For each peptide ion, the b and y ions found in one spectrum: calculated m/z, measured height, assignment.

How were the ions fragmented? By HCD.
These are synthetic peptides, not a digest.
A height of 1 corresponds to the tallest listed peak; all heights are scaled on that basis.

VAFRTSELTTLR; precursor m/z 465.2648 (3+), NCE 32
171.113 -> 0.07 (b_2) | 175.119 -> 0.13 (y_1) | 288.203 -> 0.04 (y_2) | 389.251 -> 0.10 (y_3) | 490.298 -> 0.22 (y_4) |
538.807 -> 0.04 (y_9++) | 603.382 -> 0.10 (y_5) | 612.341 -> 0.74 (y_10++) | 647.859 -> 1.00 (y_11++) | 662.362 -> 0.02 (b_6) |
732.425 -> 0.03 (y_6) | 791.405 -> 0.14 (b_7) | 819.457 -> 0.03 (y_7) | 904.489 -> 0.02 (b_8) | 920.505 -> 0.06 (y_8)

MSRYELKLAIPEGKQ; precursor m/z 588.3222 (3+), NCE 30
147.076 -> 0.31 (y_1) | 275.171 -> 0.05 (y_2) | 279.648 -> 0.12 (y_5++) | 332.193 -> 0.17 (y_3) | 336.190 -> 0.02 (y_6++) |
375.181 -> 0.02 (b_3) | 454.737 -> 0.09 (b_7++) | 461.235 -> 0.03 (y_4) | 492.298 -> 0.01 (y_9++) | 511.279 -> 0.32 (b_8++) |
546.797 -> 0.40 (b_9++) | 548.840 -> 0.02 (y_10++) | 558.288 -> 1.00 (y_5) | 603.339 -> 0.22 (b_10++) | 667.287 -> 0.16 (b_5) |
671.372 -> 0.12 (y_6) | 716.387 -> 0.04 (b_12++) | 742.409 -> 0.12 (y_7) | 744.898 -> 0.03 (b_13++) | 780.371 -> 0.27 (b_6) |
808.945 -> 0.12 (b_14++) | 855.493 -> 0.07 (y_8) | 908.466 -> 0.15 (b_7) | 1021.550 -> 0.03 (b_8) | 1092.587 -> 0.05 (b_9) |
1205.671 -> 0.07 (b_10)

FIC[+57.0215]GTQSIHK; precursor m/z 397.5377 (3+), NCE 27
147.113 -> 0.31 (y_1) | 242.648 -> 0.03 (y_4++) | 261.160 -> 0.18 (b_2) | 284.172 -> 0.46 (y_2) | 306.677 -> 0.02 (y_5++) |
357.201 -> 0.07 (y_6++) | 385.711 -> 0.12 (y_7++) | 397.256 -> 0.09 (y_3) | 421.190 -> 0.06 (b_3) | 465.727 -> 1.00 (y_8++) |
478.212 -> 0.03 (b_4) | 484.288 -> 0.44 (y_4) | 522.269 -> 0.14 (y_9++) | 579.260 -> 0.03 (b_5) | 612.346 -> 0.16 (y_5) |
713.394 -> 0.20 (y_6) | 770.416 -> 0.33 (y_7) | 930.446 -> 0.10 (y_8)

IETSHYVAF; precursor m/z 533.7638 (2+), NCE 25
166.086 -> 1.00 (y_1) | 237.123 -> 0.53 (y_2) | 243.134 -> 0.38 (b_2) | 366.172 -> 0.09 (b_6++) | 415.706 -> 0.11 (b_7++) |
451.224 -> 0.09 (b_8++) | 568.273 -> 0.05 (b_5) | 731.336 -> 0.27 (b_6) | 824.394 -> 0.47 (y_7) | 830.404 -> 0.66 (b_7) |
901.441 -> 0.71 (b_8) | 953.436 -> 0.24 (y_8)

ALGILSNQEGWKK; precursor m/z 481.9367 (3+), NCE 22
185.128 -> 0.11 (b_2) | 242.150 -> 0.02 (b_3) | 355.234 -> 0.01 (b_4) | 488.746 -> 0.04 (y_8++) | 545.288 -> 0.15 (y_9++) |
601.830 -> 0.04 (y_10++) | 630.341 -> 1.00 (y_11++) | 686.883 -> 0.04 (y_12++) | 976.485 -> 0.01 (y_8)

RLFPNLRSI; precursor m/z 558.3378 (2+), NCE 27
132.102 -> 0.06 (y_1) | 219.134 -> 0.31 (y_2) | 270.192 -> 0.11 (b_2) | 314.682 -> 0.04 (b_5++) | 350.211 -> 0.04 (y_6++) |
375.235 -> 0.04 (y_3) | 417.261 -> 0.36 (b_3) | 449.275 -> 1.00 (b_7++) | 488.319 -> 0.05 (y_4) | 492.791 -> 0.36 (b_8++) |
628.357 -> 0.28 (b_5) | 699.415 -> 0.29 (y_6) | 741.441 -> 0.19 (b_6) | 846.483 -> 0.24 (y_7) | 959.567 -> 0.33 (y_8)

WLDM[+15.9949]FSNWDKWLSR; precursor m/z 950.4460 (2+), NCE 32
175.119 -> 0.30 (y_1) | 262.151 -> 0.42 (y_2) | 300.171 -> 0.21 (b_2) | 375.235 -> 0.49 (y_3) | 415.198 -> 0.34 (b_3) |
561.314 -> 0.69 (y_4) | 562.233 -> 0.17 (b_4) | 596.299 -> 0.06 (y_9++) | 669.833 -> 0.13 (y_10++) | 689.409 -> 0.86 (y_5) |
709.301 -> 0.05 (b_5) | 743.351 -> 0.29 (y_11++) | 800.864 -> 0.56 (y_12++) | 804.436 -> 0.47 (y_6) | 857.406 -> 0.29 (y_13++) |
990.516 -> 0.47 (y_7) | 1104.558 -> 0.52 (y_8) | 1191.591 -> 1.00 (y_9) | 1338.659 -> 0.50 (y_10) | 1485.694 -> 0.06 (y_11) |
1600.721 -> 0.11 (y_12)

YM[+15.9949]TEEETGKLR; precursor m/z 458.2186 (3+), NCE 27
175.119 -> 0.06 (y_1) | 237.163 -> 0.04 (y_4++) | 287.687 -> 0.16 (y_5++) | 288.203 -> 0.07 (y_2) | 311.106 -> 0.11 (b_2) |
352.208 -> 0.03 (y_6++) | 412.154 -> 0.02 (b_3) | 416.298 -> 0.03 (y_3) | 416.730 -> 0.10 (y_7++) | 473.319 -> 0.18 (y_4) |
481.251 -> 0.14 (y_8++) | 531.775 -> 1.00 (y_9++) | 541.196 -> 0.01 (b_4) | 574.367 -> 0.18 (y_5) | 605.293 -> 0.37 (y_10++) |
670.239 -> 0.02 (b_5) | 703.410 -> 0.13 (y_6) | 832.452 -> 0.19 (y_7) | 961.495 -> 0.05 (y_8) | 1062.543 -> 0.01 (y_9)

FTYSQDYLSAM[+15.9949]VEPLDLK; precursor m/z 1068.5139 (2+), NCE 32
147.113 -> 0.08 (y_1) | 249.123 -> 0.14 (b_2) | 260.197 -> 0.22 (y_2) | 375.224 -> 0.14 (y_3) | 488.308 -> 0.02 (y_4) |
499.219 -> 0.06 (b_4) | 585.361 -> 1.00 (y_5) | 714.403 -> 0.15 (y_6) | 742.304 -> 0.06 (b_6) | 813.472 -> 0.11 (y_7) |
960.507 -> 0.09 (y_8) | 1031.544 -> 0.12 (y_9) | 1118.576 -> 0.37 (y_10) | 1231.660 -> 0.18 (y_11) | 1394.724 -> 0.06 (y_12) |
1509.750 -> 0.08 (y_13) | 1724.841 -> 0.02 (y_15)

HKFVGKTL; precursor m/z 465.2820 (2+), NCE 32
132.102 -> 0.36 (y_1) | 233.150 -> 0.79 (y_2) | 266.161 -> 0.77 (b_2) | 349.211 -> 1.00 (b_6++) | 361.245 -> 0.10 (y_3) |
399.735 -> 0.76 (b_7++) | 413.230 -> 0.30 (b_3) | 418.266 -> 0.21 (y_4) | 512.298 -> 0.31 (b_4) | 517.334 -> 0.10 (y_5) |
569.319 -> 0.26 (b_5) | 664.403 -> 0.34 (y_6) | 697.414 -> 0.47 (b_6) | 792.498 -> 0.33 (y_7)

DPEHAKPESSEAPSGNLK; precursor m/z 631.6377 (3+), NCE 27
147.113 -> 0.11 (y_1) | 213.087 -> 0.11 (b_2) | 308.177 -> 0.28 (y_6++) | 342.130 -> 0.10 (b_3) | 343.695 -> 0.07 (y_7++) |
452.712 -> 0.08 (b_8++) | 479.188 -> 0.07 (b_4) | 539.744 -> 0.10 (b_10++) | 550.226 -> 0.10 (b_5) | 604.265 -> 0.33 (b_11++) |
608.296 -> 0.19 (y_12++) | 615.346 -> 1.00 (y_6) | 639.784 -> 0.47 (b_12++) | 672.344 -> 0.15 (y_13++) | 678.321 -> 0.07 (b_6) |
686.383 -> 0.35 (y_7) | 707.862 -> 0.22 (y_14++) | 775.373 -> 0.07 (b_7) | 776.392 -> 0.39 (y_15++) | 815.426 -> 0.17 (y_8) |
817.358 -> 0.11 (b_16++) | 840.913 -> 0.11 (y_16++) | 902.458 -> 0.11 (y_9) | 989.490 -> 0.08 (y_10) | 991.448 -> 0.08 (b_9) |
1207.523 -> 0.07 (b_11) | 1215.585 -> 0.11 (y_12) | 1278.560 -> 0.10 (b_12)

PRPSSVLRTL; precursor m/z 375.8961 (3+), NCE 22
132.102 -> 0.06 (y_1) | 219.627 -> 0.02 (b_4++) | 233.150 -> 0.02 (y_2) | 251.671 -> 0.07 (y_4++) | 254.161 -> 0.13 (b_2) |
263.143 -> 0.06 (b_5++) | 301.205 -> 0.07 (y_5++) | 312.677 -> 0.06 (b_6++) | 369.219 -> 0.02 (b_7++) | 389.251 -> 0.20 (y_3) |
436.764 -> 0.05 (y_8++) | 438.246 -> 0.10 (b_4) | 447.269 -> 0.02 (b_8++) | 497.793 -> 0.05 (b_9++) | 502.335 -> 1.00 (y_4) |
514.814 -> 0.03 (y_9++) | 525.278 -> 0.48 (b_5) | 601.403 -> 0.17 (y_5) | 624.346 -> 0.11 (b_6) | 688.435 -> 0.10 (y_6) |
775.467 -> 0.04 (y_7)